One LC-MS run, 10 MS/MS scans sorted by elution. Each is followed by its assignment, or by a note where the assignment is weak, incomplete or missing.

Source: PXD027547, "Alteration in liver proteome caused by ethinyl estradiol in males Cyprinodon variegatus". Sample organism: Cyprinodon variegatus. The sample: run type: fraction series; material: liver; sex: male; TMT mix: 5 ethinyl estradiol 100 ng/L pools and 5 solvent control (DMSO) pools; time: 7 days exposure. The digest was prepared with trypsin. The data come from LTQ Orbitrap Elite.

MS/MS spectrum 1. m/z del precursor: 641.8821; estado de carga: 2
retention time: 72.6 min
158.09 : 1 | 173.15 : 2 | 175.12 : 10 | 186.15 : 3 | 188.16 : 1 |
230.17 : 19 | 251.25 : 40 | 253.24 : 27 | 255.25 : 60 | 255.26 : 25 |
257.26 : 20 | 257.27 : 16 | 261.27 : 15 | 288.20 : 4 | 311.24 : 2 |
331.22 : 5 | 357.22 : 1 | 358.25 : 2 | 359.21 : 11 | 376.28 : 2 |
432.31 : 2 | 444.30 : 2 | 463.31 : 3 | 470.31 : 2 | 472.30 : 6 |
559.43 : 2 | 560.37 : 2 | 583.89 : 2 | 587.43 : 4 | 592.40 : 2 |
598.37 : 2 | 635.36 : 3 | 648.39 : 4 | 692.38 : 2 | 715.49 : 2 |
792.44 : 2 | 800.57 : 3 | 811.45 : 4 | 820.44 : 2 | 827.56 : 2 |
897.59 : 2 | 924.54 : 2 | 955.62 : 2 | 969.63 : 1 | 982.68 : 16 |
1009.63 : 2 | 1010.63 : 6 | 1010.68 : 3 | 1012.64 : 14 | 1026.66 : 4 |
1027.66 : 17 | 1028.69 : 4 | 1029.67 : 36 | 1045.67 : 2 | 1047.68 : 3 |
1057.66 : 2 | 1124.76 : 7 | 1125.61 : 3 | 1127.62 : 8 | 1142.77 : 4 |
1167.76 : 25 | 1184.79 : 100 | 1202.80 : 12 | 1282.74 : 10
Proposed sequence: [TMT6plex]-ELYGQSK[TMT6plex]
Match confidence: likely, 80%
Peak labels: 376.28 [y1] | 463.31 [y2] | 648.39 [y4] | 811.45 [y5] | 924.54 [y6] | 359.21 [b1] | 472.30 [b2] | 635.36 [b3] | 692.38 [b4] | 820.44 [b5] | 331.22 [a1] | 444.30 [a2] | 792.44 [a5] | 1282.74 [p] | 230.17 [intact tag]

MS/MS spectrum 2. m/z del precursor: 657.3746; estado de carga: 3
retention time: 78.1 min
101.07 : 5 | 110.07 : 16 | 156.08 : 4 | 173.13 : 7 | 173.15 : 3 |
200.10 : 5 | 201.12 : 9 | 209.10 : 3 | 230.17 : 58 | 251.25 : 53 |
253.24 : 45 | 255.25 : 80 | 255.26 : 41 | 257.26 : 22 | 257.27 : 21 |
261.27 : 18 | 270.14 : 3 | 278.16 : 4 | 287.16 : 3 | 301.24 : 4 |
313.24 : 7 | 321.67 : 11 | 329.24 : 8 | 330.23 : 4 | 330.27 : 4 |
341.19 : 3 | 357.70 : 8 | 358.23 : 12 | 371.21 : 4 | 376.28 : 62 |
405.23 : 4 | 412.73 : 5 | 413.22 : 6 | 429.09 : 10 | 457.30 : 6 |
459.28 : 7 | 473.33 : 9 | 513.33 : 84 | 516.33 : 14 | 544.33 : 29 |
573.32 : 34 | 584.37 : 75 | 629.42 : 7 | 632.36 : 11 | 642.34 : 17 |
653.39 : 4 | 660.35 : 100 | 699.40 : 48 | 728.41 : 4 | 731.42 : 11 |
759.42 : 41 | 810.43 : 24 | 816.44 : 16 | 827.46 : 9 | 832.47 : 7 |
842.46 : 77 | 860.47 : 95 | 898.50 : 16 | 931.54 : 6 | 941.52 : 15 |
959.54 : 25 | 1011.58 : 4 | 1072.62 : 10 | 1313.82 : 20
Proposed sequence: [TMT6plex]-QTNSVTVLAQN[Deamidated]AHK[TMT6plex]
Match confidence: confident, 99%
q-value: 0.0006
Peak labels: 376.28 [y1] | 513.33 [y2] | 584.37 [y3] | 699.40 [y4] | 827.46 [y5] | 898.50 [y6] | 1011.58 [y7] | 358.23 [b1] | 459.28 [b2] | 573.32 [b3] | 660.35 [b4] | 759.42 [b5] | 860.47 [b6] | 959.54 [b7] | 1072.62 [b8] | 810.43 [y5-NH3] | 642.34 [b4-H2O] | 842.46 [b6-H2O] | 941.52 [b7-H2O] | 330.23 [a1] | 632.36 [a4] | 731.42 [a5] | 832.47 [a6] | 931.54 [a7] | 173.13 [internal-VT-CO] | 200.10 [internal-AQ] | 201.12 [internal-VT] | 209.10 [internal-AH] | 101.07 [Q immonium] | 110.07 [H immonium] | 230.17 [intact tag]

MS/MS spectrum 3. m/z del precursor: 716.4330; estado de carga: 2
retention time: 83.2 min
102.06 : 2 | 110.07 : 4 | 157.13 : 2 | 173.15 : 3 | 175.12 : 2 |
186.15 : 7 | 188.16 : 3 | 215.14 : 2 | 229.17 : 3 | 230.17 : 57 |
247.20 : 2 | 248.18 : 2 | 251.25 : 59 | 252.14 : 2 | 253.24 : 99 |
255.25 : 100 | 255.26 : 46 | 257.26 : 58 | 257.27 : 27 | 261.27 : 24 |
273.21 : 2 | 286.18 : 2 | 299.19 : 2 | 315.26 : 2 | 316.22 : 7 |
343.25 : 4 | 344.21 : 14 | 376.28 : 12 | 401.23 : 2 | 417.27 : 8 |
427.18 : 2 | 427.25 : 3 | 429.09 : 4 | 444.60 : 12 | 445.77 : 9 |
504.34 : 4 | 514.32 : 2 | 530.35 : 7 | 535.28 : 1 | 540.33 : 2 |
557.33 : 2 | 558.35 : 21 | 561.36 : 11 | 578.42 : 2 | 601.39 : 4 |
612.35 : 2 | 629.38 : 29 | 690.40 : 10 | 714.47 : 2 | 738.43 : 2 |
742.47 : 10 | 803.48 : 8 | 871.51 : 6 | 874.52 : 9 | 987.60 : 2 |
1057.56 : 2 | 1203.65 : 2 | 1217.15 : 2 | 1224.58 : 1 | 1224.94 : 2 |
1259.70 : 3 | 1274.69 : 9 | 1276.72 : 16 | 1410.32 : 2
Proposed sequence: [TMT6plex]-NTLAIEGQK[TMT6plex]
Match confidence: confident, 99%
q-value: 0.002
Specificity: one end was not made by the enzyme
Peak labels: 376.28 [y1] | 504.34 [y2] | 561.36 [y3] | 690.40 [y4] | 803.48 [y5] | 874.52 [y6] | 987.60 [y7] | 344.21 [b1] | 558.35 [b3] | 629.38 [b4] | 742.47 [b5] | 871.51 [b6] | 427.25 [b2-H2O] | 540.33 [b3-H2O] | 612.35 [b4-NH3] | 316.22 [a1] | 417.27 [a2] | 530.35 [a3] | 601.39 [a4] | 714.47 [a5] | 286.18 [internal-TLA] | 102.06 [E immonium] | 230.17 [intact tag]

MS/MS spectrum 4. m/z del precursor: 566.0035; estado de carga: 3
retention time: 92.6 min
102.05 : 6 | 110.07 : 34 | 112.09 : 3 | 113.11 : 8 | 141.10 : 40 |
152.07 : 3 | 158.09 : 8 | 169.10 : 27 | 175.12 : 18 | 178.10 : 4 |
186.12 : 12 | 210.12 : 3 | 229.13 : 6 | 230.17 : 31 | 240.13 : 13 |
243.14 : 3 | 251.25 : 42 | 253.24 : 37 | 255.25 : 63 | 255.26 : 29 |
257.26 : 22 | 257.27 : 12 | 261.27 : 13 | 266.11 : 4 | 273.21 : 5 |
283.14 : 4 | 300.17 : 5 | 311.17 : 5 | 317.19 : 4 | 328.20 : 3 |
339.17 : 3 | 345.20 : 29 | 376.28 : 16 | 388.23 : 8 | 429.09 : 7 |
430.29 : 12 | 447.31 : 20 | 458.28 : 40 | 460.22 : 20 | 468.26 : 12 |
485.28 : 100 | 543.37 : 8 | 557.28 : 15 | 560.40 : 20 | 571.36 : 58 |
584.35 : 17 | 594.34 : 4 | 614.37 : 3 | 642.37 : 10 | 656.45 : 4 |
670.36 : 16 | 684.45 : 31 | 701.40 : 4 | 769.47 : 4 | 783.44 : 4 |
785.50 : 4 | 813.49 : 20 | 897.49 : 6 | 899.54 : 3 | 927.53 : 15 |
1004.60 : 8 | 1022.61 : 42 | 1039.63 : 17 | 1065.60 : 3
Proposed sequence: [TMT6plex]-DDPIINTHLAK[TMT6plex] as its M+1 isotope
Match confidence: confident, 99%
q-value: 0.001
Peak labels: 376.28 [y1] | 447.31 [y2] | 560.40 [y3] | 345.20 [b1] | 460.22 [b2] | 557.28 [b3] | 670.36 [b4] | 783.44 [b5] | 897.49 [b6] | 430.29 [y2-NH3] | 543.37 [y3-NH3] | 642.37 [a4] | 110.07 [H immonium] | 230.17 [intact tag]

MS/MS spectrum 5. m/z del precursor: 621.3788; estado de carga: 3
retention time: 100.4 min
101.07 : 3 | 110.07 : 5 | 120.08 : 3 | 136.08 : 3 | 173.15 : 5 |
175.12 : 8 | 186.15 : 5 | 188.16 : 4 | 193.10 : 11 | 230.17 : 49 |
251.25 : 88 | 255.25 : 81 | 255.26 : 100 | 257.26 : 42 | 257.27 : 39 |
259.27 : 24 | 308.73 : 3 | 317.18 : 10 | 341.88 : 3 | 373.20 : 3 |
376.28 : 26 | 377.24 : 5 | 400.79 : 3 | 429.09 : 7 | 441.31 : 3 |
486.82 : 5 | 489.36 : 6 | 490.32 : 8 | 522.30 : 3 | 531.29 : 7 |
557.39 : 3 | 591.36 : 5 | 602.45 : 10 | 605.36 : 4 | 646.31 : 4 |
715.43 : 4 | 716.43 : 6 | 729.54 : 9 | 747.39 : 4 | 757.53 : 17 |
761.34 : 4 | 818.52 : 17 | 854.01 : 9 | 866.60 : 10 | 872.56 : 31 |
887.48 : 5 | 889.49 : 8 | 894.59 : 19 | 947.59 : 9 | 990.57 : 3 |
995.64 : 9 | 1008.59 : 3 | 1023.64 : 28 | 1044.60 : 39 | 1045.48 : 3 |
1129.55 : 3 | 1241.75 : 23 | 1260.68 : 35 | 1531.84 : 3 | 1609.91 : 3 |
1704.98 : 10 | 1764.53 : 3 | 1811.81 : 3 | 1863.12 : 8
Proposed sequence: [TMT6plex]-GK[TMT6plex]LDGN[Deamidated]TDLIK[TMT6plex]
Match confidence: confident, 99%
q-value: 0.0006
Peak labels: 376.28 [y1] | 489.36 [y2] | 602.45 [y3] | 818.52 [y5] | 990.57 [y7] | 757.53 [b3] | 872.56 [b4] | 1260.68 [b8] | 729.54 [a3] | 230.17 [intact tag]

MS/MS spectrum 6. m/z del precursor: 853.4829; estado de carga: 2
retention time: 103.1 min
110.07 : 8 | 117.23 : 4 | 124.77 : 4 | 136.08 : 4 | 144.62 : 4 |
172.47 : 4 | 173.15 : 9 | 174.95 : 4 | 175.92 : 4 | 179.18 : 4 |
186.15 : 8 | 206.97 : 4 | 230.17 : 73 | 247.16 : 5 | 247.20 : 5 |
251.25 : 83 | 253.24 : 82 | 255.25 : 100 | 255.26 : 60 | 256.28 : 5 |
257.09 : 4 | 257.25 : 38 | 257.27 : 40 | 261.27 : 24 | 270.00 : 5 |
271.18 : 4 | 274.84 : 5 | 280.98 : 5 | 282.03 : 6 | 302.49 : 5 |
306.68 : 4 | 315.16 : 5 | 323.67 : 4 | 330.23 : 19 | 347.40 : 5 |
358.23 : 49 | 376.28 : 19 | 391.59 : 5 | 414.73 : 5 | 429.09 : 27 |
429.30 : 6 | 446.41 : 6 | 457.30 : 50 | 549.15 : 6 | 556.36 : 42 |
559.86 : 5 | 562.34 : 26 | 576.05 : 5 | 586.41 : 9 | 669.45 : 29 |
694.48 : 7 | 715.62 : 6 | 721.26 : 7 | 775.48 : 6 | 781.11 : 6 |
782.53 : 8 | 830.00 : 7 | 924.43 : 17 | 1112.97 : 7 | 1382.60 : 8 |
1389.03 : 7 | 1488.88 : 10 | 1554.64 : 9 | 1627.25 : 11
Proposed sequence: [TMT6plex]-QVVLIC[Carbamidomethyl]SN[Deamidated]GEK[TMT6plex]
Match confidence: probable, 90%
Peak labels: 376.28 [y1] | 562.34 [y3] | 924.43 [y6] | 358.23 [b1] | 457.30 [b2] | 556.36 [b3] | 669.45 [b4] | 782.53 [b5] | 330.23 [a1] | 429.30 [a2] | 230.17 [intact tag]

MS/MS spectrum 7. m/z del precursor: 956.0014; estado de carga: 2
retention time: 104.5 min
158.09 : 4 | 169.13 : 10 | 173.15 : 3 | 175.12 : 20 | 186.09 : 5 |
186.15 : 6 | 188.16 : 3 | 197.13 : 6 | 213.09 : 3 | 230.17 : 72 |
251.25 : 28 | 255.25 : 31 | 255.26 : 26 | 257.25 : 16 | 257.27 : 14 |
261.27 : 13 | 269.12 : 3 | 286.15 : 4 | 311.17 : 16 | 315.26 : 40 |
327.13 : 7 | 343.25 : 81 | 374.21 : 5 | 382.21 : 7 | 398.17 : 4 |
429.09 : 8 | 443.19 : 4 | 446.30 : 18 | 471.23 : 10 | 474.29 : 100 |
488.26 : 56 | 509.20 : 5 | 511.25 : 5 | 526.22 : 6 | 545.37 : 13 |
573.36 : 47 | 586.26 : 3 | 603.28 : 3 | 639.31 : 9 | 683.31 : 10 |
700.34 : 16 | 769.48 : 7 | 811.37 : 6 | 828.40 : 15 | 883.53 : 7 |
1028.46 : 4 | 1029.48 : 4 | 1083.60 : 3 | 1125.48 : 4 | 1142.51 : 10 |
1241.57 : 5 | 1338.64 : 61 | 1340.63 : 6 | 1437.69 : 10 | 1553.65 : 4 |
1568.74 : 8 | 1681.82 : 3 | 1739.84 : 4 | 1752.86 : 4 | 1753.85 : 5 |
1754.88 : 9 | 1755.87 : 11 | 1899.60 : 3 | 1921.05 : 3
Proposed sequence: [TMT6plex]-LMVPVNAEQPDNAQR
Match confidence: confident, 99%
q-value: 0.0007
Specificity: one end was not made by the enzyme
Peak labels: 175.12 [y1] | 374.21 [y3] | 488.26 [y4] | 603.28 [y5] | 700.34 [y6] | 828.40 [y7] | 1142.51 [y10] | 1241.57 [y11] | 1338.64 [y12] | 1437.69 [y13] | 1568.74 [y14] | 343.25 [b1] | 474.29 [b2] | 573.36 [b3] | 769.48 [b5] | 883.53 [b6] | 1083.60 [b8] | 158.09 [y1-NH3] | 286.15 [y2-NH3] | 471.23 [y4-NH3] | 586.26 [y5-NH3] | 683.31 [y6-NH3] | 811.37 [y7-NH3] | 1125.48 [y10-NH3] | 315.26 [a1] | 446.30 [a2] | 545.37 [a3] | 169.13 [internal-VP-CO] | 186.09 [internal-NA] | 197.13 [internal-VP] | 213.09 [internal-PD] | 311.17 [internal-PVN] | 327.13 [internal-PDN] | 382.21 [internal-PVNA] | 398.17 [internal-PDNA] | 443.19 [internal-NAEQ] | 511.25 [internal-PVNAE] | 526.22 [internal-PDNAQ] | 639.31 [internal-PVNAEQ] | 230.17 [intact tag]

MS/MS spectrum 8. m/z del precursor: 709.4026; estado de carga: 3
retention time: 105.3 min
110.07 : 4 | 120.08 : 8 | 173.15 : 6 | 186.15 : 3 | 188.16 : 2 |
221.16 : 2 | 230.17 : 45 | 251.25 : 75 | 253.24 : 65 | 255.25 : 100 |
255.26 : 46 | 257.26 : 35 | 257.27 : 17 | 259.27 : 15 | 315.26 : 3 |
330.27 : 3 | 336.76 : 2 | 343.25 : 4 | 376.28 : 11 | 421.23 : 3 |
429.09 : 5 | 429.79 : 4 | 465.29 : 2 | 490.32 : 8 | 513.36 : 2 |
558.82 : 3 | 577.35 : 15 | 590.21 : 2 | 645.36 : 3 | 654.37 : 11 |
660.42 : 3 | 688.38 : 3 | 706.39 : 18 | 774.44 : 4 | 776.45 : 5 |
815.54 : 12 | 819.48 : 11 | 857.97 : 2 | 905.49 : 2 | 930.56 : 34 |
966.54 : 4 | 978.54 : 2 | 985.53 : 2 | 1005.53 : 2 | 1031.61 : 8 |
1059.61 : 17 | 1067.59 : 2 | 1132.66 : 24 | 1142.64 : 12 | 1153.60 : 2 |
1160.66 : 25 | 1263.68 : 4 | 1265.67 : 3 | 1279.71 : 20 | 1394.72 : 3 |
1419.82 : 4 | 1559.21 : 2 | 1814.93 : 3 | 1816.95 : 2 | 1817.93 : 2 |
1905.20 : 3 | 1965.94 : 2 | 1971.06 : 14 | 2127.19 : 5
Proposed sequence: [TMT6plex]-LK[TMT6plex]DDETFIESNK[TMT6plex]
Match confidence: confident, 99%
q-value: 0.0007
Specificity: one end was not made by the enzyme
Peak labels: 376.28 [y1] | 490.32 [y2] | 577.35 [y3] | 706.39 [y4] | 819.48 [y5] | 966.54 [y6] | 1067.59 [y7] | 343.25 [b1] | 815.54 [b3] | 930.56 [b4] | 1059.61 [b5] | 1160.66 [b6] | 654.37 [b7^2] | 688.38 [y4-H2O] | 1142.64 [b6-H2O] | 645.36 [b7-H2O^2] | 315.26 [a1] | 1031.61 [a5] | 1132.66 [a6] | 120.08 [F immonium] | 230.17 [intact tag]

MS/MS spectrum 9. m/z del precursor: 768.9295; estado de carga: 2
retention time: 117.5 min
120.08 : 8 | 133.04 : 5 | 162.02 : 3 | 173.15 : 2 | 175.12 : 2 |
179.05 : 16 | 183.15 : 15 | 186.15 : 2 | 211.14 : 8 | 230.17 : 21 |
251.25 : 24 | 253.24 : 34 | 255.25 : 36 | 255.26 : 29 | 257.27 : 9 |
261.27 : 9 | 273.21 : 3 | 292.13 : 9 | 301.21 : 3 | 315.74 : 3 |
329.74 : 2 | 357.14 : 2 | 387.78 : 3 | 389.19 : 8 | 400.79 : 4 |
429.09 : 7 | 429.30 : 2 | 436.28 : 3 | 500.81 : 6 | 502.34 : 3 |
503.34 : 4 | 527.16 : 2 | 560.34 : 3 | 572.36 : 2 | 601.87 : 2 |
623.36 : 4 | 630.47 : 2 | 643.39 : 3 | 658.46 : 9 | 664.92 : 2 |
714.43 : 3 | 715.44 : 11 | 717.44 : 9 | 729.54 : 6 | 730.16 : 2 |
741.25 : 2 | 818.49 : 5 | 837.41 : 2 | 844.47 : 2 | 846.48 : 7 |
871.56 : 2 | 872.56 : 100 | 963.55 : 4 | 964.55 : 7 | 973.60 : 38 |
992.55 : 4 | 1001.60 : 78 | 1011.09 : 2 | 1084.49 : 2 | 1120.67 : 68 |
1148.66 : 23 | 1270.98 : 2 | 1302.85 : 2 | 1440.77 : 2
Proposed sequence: [TMT6plex]-AK[TMT6plex]VDEFPLC[Carbamidomethyl]
Match confidence: confident, 99%
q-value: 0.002
Specificity: one end was not made by the enzyme
Peak labels: 179.05 [y1] | 292.13 [y2] | 389.19 [y3] | 301.21 [b1] | 658.46 [b2] | 872.56 [b4] | 1001.60 [b5] | 1148.66 [b6] | 623.36 [b7^2] | 273.21 [a1] | 630.47 [a2] | 729.54 [a3] | 973.60 [a5] | 1120.67 [a6] | 572.36 [internal-K[TMT6plex]VD] | 120.08 [F immonium] | 133.04 [C(cam) immonium] | 230.17 [intact tag]

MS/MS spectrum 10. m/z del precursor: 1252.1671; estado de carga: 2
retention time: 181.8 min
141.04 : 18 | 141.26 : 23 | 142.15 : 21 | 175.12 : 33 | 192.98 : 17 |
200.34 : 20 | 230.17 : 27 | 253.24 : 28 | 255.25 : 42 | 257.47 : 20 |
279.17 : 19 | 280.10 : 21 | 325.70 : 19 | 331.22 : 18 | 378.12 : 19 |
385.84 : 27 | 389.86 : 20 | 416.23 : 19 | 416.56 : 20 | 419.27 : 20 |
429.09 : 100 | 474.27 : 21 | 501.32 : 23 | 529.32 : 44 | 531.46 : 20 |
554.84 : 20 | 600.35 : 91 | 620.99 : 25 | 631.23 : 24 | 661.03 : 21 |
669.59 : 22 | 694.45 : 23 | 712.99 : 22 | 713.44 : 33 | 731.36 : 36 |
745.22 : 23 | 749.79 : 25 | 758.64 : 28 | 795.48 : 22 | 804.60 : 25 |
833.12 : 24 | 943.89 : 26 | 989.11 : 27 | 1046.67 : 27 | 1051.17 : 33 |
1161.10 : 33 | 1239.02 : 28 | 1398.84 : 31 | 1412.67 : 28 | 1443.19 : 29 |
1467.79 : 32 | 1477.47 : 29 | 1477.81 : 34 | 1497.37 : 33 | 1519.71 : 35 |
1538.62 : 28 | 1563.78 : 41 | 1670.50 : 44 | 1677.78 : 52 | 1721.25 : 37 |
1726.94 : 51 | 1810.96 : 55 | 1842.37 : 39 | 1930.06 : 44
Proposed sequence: [TMT6plex]-EGLALIN[Deamidated]GTQMITSLGAEAVER
Match confidence: possible, 45%
Other contenders: [TMT6plex]-EGLALINGTQ[Deamidated]MITSLGAEAVER - unlikely, 30%
Peak labels (top candidate): 175.12 [y1] | 474.27 [y4] | 731.36 [y7] | 416.23 [b2] | 529.32 [b3] | 600.35 [b4] | 713.44 [b5] | 331.22 [a1] | 501.32 [a3] | 230.17 [intact tag]